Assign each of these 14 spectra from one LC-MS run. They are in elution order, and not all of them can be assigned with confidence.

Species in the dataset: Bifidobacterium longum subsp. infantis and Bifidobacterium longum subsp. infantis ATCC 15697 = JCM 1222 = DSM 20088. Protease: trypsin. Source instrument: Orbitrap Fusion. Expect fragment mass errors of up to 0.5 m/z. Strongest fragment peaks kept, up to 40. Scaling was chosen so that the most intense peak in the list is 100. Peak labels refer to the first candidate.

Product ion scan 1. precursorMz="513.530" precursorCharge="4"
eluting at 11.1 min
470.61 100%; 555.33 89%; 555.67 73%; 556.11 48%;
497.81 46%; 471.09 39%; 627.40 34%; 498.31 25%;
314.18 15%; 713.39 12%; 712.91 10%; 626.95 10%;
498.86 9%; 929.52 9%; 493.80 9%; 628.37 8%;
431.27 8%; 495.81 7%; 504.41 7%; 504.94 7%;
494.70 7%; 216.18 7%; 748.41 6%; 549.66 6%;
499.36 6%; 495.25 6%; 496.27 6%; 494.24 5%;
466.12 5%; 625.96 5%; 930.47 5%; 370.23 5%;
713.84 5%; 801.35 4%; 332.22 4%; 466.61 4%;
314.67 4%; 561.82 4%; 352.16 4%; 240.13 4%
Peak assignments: 216.18 [y3^2], 314.18 [y5^2], 370.23 [b4-H2O], 431.27 [y3], 470.61 [y13^3], 497.81 [y9^2], 555.33 [y16^3], 561.82 [y10^2], 625.96 [y11^2], 627.40 [y5], 628.37 [y5+i], 712.91 [b15^2], 748.41 [y14^2], 801.35 [b9], 929.52 [b10], 930.47 [b10+i]
Leading candidate: GDSKPASSAQKPAAKPVQQR (high)
Mods: none | Residues the ladder does not order: G1-K4, P5-A6, S8-A9, P12-K15, P16-V17, Q18-R20

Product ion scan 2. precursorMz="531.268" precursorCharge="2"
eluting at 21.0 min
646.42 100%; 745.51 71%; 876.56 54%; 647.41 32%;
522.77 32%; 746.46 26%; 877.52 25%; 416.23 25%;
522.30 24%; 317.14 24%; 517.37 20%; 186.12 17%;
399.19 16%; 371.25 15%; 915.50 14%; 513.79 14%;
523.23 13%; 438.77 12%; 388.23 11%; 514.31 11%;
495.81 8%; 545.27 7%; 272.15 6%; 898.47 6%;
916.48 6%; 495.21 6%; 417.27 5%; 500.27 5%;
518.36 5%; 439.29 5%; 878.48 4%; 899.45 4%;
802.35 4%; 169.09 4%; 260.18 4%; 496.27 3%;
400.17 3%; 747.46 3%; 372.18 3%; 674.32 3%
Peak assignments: 169.09 [b2-NH3], 186.12 [b2], 260.18 [y2], 317.14 [b3], 371.25 [y3-NH3], 372.18 [y3-NH3+i], 388.23 [y3], 399.19 [b4-NH3], 400.17 [b4-NH3+i], 416.23 [b4], 417.27 [b4+i], 438.77 [y7^2], 495.81 [y8^2], 500.27 [y4-NH3], 517.37 [y4], 518.36 [y4+i], 522.30 [prec-H2O^2], 545.27 [b5], 646.42 [y5], 647.41 [y5+i], 674.32 [b6], 745.51 [y6], 746.46 [y6+i], 802.35 [b7], 876.56 [y7], 877.52 [y7+i], 898.47 [b8-NH3], 899.45 [b8-NH3+i], 915.50 [b8], 916.48 [b8+i]
Leading candidate: ANMVEEQLK (very high)
Mods: none | Residues the ladder does not order: none

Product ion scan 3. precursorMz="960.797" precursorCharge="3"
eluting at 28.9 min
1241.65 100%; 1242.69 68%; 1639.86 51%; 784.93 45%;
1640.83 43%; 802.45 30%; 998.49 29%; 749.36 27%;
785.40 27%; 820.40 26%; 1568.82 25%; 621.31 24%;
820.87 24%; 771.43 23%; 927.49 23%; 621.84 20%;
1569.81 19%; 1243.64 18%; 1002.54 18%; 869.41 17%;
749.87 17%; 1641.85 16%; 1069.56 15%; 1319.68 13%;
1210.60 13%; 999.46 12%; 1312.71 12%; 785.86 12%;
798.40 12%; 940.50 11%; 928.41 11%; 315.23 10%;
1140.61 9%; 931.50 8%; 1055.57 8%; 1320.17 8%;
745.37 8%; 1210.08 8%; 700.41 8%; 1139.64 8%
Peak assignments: 315.23 [y3], 621.31 [y13^2], 700.41 [b6], 745.37 [y7], 749.36 [b15^2], 771.43 [b7], 784.93 [b16^2], 802.45 [y8], 820.40 [b17^2], 869.41 [b18^2], 931.50 [y9], 1002.54 [y10], 1055.57 [y23^2 or y11-H2O], 1139.64 [b11], 1210.08 [b26-H2O^2], 1241.65 [y13], 1242.69 [y13+i], 1312.71 [y14], 1568.82 [b16], 1569.81 [b16+i], 1639.86 [b17], 1640.83 [b17+i]
Leading candidate: ELLTNEAPAEASAEAAAPAAAEGETAEAPK (high)
Mods: none | Residues the ladder does not order: E1-E6, P8-A11, S12-A15, E24-E27, A28-K30

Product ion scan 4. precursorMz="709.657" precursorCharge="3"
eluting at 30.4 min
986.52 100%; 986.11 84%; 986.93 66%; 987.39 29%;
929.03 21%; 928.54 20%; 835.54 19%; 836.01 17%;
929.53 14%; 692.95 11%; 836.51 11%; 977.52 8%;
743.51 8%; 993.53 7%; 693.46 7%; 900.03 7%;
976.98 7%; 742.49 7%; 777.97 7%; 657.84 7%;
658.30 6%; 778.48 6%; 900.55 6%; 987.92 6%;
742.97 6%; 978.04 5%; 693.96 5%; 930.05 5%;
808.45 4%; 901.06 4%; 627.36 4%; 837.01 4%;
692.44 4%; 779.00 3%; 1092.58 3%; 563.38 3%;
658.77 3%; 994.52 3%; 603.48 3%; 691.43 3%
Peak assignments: 691.43 [b13^2], 692.95 [y11^2], 742.49 [y12^2], 743.51 [b8], 777.97 [y13^2], 835.54 [y14^2], 900.03 [y15^2], 928.54 [y16^2], 986.11 [y17^2]
Leading candidate: GVDGEDAVMESYKDDLEVR (very high)
Mods: none | Residues the ladder does not order: G1-V2, M9-K13, D14-R19

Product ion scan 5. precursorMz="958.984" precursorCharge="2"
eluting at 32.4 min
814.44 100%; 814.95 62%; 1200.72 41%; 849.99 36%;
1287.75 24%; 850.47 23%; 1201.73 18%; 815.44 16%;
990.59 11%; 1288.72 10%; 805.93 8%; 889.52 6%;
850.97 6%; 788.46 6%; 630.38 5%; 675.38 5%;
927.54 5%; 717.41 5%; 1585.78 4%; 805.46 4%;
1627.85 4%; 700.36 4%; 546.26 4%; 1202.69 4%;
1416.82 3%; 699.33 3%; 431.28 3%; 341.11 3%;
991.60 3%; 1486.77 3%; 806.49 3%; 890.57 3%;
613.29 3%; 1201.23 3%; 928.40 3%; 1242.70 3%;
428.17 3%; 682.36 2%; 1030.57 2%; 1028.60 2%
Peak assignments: 431.28 [y4], 546.26 [y5], 613.29 [b6-NH3], 630.38 [b6], 675.38 [y6], 699.33 [b7-H2O], 700.36 [b7-NH3], 717.41 [b7], 788.46 [y7], 805.46 [y15-H2O^2], 814.44 [b8], 849.99 [y16^2], 889.52 [y8], 890.57 [y8+i], 927.54 [b9], 928.40 [b9+i], 990.59 [y9], 991.60 [y9+i], 1028.60 [b10], 1200.72 [y11], 1242.70 [b12], 1287.75 [y12], 1288.72 [y12+i], 1416.82 [y13], 1486.77 [b14], 1585.78 [b15], 1627.85 [y15]
Leading candidate: FAAPNESPITTLEDVQGK (very high)
Mods: none | Residues the ladder does not order: F1-A2, P4-N5, Q16-K18

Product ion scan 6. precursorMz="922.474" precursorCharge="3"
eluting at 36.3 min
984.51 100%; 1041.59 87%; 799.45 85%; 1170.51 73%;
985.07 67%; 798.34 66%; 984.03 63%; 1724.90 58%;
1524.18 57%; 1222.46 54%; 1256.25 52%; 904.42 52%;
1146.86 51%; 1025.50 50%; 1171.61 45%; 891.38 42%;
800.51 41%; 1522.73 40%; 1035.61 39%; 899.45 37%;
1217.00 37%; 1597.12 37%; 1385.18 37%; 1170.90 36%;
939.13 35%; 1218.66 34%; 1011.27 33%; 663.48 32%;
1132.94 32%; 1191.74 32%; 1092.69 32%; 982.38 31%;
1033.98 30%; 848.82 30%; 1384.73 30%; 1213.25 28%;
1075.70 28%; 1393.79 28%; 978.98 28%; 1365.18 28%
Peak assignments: 798.34 [b16^2 or y15^2], 799.45 [b8], 800.51 [b8+i], 984.03 [y18^2], 1025.50 [b20^2], 1033.98 [y19^2], 1041.59 [y9], 1170.51 [y10 or b11], 1218.66 [y23^2], 1724.90 [b17]
Leading candidate: SLEEIAGVEEIPVSAAEPEVAQQIEK (low)

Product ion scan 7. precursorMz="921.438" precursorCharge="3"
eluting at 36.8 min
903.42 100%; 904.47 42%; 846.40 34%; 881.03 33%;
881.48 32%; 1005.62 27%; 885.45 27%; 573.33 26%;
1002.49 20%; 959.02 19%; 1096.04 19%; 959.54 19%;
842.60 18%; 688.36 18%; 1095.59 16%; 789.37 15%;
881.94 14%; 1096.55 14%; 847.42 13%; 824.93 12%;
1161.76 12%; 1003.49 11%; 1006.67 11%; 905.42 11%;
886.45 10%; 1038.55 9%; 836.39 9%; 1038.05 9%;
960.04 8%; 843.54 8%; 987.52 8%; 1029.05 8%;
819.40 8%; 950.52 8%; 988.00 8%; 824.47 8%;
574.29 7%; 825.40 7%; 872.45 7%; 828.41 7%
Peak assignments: 573.33 [y5], 574.29 [y5+i], 688.36 [y6], 789.37 [y7], 824.47 [b15^2], 828.41 [y8-H2O], 846.40 [y8], 847.42 [y8+i], 881.03 [b16^2], 885.45 [y9-H2O], 886.45 [y9-H2O+i], 903.42 [y9], 904.47 [y9+i], 959.02 [b18^2], 987.52 [b19^2], 1002.49 [y10], 1003.49 [y10+i], 1029.05 [b20-H2O^2], 1038.05 [b20^2], 1095.59 [b21^2]
Leading candidate: GLVDELNAGAWDKYDLVGGTDPDADR (high)
Mods: none | Residues the ladder does not order: G1-D15, P22-R26

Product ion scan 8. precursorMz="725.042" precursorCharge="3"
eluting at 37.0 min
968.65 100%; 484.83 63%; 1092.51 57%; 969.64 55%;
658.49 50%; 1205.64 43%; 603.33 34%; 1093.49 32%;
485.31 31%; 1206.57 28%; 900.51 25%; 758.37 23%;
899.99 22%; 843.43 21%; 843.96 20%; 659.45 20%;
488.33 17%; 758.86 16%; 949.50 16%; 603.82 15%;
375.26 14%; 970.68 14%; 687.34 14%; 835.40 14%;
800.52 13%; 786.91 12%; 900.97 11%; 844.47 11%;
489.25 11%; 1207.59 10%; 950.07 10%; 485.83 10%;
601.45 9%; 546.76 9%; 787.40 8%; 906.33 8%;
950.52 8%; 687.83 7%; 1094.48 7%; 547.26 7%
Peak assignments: 375.26 [y3], 484.83 [y10^2], 488.33 [y4], 546.76 [b11^2], 601.45 [y5], 603.33 [b12^2 or b6-H2O], 658.49 [y6], 659.45 [y6+i], 687.34 [b14^2], 758.37 [b16^2], 786.91 [b17^2], 800.52 [y8], 835.40 [b8], 843.43 [b18^2], 899.99 [b19^2], 906.33 [b9], 949.50 [b20^2 or a10], 968.65 [y10], 969.64 [y10+i], 1092.51 [b11], 1093.49 [b11+i], 1205.64 [b12], 1206.57 [b12+i]
Leading candidate: AQGSNYDVAADLPAAAGLLVEK (high)
Mods: none | Residues the ladder does not order: A1-V8, A10-D11, P13-A14, V20-K22

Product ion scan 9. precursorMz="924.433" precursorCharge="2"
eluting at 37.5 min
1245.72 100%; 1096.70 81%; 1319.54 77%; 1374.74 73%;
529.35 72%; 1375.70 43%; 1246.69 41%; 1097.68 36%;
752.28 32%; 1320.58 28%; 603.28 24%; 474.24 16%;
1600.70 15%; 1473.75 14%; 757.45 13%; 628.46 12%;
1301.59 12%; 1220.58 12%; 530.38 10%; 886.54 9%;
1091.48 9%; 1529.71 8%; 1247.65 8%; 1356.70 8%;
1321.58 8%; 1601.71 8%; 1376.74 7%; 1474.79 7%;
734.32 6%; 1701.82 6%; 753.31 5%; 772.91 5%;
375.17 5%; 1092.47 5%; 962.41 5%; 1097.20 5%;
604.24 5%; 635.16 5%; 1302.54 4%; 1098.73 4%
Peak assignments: 375.17 [b4], 474.24 [b5], 529.35 [y5], 530.38 [y5+i], 603.28 [b6], 604.24 [b6+i], 628.46 [y6], 734.32 [b7-H2O], 752.28 [b7], 753.31 [b7+i], 757.45 [y7], 772.91 [y14^2], 886.54 [y8], 962.41 [b9], 1091.48 [b10], 1092.47 [b10+i], 1096.70 [y10], 1220.58 [b11], 1245.72 [y11], 1246.69 [y11+i], 1301.59 [b12-H2O], 1302.54 [b12-H2O+i], 1319.54 [b12], 1320.58 [b12+i], 1356.70 [y12-H2O], 1374.74 [y12], 1375.70 [y12+i], 1473.75 [y13], 1474.79 [y13+i], 1529.71 [b14], 1600.70 [b15], 1601.71 [b15+i], 1701.82 [b16]
Leading candidate: GDMAVEC[+45.9877]PLEEVPLATK (high)

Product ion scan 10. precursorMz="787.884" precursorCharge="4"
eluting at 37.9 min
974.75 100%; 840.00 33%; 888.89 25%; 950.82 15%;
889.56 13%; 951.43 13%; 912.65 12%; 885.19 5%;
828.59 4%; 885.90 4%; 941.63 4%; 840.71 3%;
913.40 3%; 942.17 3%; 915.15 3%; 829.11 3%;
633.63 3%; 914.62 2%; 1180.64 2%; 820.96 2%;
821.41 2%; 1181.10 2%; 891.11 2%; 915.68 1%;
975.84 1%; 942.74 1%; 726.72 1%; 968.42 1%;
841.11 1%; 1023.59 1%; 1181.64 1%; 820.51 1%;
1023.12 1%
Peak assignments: 888.89 [y24^3], 941.63 [y17^2], 950.82 [y26^3]
Leading candidate: DIADAFGVEDAYTGDLETVREEAVQAVHK (high)
Mods: none | Residues the ladder does not order: D1-A3, D4-A5, F6-Y12, T13-K29

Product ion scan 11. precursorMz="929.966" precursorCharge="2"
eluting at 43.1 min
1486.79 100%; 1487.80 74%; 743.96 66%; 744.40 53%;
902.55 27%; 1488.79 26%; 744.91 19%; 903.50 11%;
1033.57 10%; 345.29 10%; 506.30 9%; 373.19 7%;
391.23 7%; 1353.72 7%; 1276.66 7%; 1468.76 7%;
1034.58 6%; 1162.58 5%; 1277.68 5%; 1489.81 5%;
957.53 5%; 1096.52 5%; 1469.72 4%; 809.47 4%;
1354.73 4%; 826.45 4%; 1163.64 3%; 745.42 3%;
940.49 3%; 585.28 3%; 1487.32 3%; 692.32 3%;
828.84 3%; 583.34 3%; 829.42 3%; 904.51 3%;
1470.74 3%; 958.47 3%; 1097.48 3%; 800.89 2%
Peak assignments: 345.29 [a4], 373.19 [b4], 391.23 [y3], 506.30 [y4], 583.34 [b6], 692.32 [y5], 743.96 [y12^2], 809.47 [b8-NH3], 826.45 [b8], 902.55 [y7], 903.50 [y7+i], 940.49 [b9-NH3], 957.53 [b9], 958.47 [b9+i], 1033.57 [y8], 1034.58 [y8+i], 1162.58 [y9], 1163.64 [y9+i], 1276.66 [y10], 1277.68 [y10+i], 1353.72 [b12], 1354.73 [b12+i], 1486.79 [y12]
Leading candidate: AMGIPLNEMPLWDPFK (very high)
Mods: none | Residues the ladder does not order: A1-I4, P5-L6, P10-L11, P14-K16

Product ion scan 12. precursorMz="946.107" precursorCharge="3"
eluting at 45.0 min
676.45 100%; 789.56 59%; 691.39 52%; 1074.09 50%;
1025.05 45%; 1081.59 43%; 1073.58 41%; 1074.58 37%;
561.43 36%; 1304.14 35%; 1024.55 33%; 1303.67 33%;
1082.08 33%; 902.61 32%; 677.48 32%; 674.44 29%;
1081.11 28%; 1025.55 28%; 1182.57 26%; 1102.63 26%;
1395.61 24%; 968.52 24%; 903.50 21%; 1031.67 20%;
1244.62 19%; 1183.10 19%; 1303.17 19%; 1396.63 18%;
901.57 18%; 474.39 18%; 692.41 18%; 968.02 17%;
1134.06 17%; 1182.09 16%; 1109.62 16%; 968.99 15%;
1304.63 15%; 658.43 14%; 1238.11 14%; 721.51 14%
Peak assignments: 474.39 [y4], 561.43 [y5], 658.43 [y6-H2O], 674.44 [b7-NH3], 676.45 [y6], 677.48 [y6+i], 691.39 [b7], 692.41 [b7+i], 721.51 [y13^2], 789.56 [y7], 901.57 [b9], 902.61 [y8], 968.02 [b18^2], 1024.55 [b19^2], 1031.67 [y9], 1073.58 [y19^2], 1081.11 [b20^2], 1102.63 [y10], 1182.09 [b22^2], 1303.17 [b24^2], 1395.61 [b13], 1396.63 [b13+i]
Leading candidate: ATDAFNAPIC[+45.9877]ETDPEIAELLDSELGR (high)

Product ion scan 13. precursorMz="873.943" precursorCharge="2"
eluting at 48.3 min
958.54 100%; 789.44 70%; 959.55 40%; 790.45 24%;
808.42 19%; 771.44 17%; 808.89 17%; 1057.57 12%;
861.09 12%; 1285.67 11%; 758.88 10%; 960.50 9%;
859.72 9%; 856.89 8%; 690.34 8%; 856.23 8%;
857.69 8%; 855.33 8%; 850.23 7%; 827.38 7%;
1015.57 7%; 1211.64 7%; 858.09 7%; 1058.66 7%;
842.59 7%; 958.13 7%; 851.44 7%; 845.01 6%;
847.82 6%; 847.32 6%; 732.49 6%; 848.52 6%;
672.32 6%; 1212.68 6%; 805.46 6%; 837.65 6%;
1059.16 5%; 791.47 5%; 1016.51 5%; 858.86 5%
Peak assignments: 672.32 [b7-H2O], 690.34 [b7], 732.49 [y7], 771.44 [b8-H2O], 789.44 [b8], 790.45 [b8+i], 958.54 [y9], 959.55 [y9+i], 1015.57 [b10], 1016.51 [b10+i], 1057.57 [y10], 1058.66 [y10+i], 1211.64 [b12], 1212.68 [b12+i], 1285.67 [y12]
Leading candidate: SAFGVDLVPEPVC[+45.9877]VGVL (high)

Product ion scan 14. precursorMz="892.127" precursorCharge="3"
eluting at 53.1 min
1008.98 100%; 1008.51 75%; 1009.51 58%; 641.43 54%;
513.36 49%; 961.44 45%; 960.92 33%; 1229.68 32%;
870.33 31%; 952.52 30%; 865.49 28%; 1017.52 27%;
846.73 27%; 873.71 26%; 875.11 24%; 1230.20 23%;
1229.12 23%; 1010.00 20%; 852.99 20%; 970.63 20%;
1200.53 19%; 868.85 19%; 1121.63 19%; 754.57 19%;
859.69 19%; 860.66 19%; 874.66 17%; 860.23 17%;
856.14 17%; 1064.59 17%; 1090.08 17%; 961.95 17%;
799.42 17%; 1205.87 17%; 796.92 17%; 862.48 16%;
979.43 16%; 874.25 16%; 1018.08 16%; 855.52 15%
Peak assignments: 513.36 [y5], 641.43 [y6], 754.57 [y7], 852.99 [b15^2], 855.52 [y8], 961.44 [b17^2], 970.63 [y9], 1008.51 [b18-H2O^2], 1017.52 [b18^2 or y18^2], 1200.53 [b11], 1229.12 [b22^2]
Leading candidate: DGDQPEFLQAVYEVLDTLQPVVAK (high)
Mods: none | Residues the ladder does not order: D1-V11, Y12-L15, P20-V22, A23-K24